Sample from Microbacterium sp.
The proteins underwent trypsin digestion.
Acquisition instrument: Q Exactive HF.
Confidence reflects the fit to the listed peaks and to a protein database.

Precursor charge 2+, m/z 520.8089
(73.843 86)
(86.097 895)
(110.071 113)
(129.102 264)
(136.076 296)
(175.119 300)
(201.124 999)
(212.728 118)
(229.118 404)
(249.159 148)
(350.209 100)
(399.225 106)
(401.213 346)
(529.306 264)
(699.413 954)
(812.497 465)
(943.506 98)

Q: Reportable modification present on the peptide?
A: Nope.

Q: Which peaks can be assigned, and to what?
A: L/I immonium 86.097, y1 175.119, a2 201.124, b2 229.118, y6^2 350.209, b4 399.225, y3 401.213, y4 529.306, y6 699.413, y7 812.497

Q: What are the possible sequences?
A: DIIGLKPER, very high

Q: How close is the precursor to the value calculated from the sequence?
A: A theoretical m/z of 520.8086 puts the error at +0.6 ppm.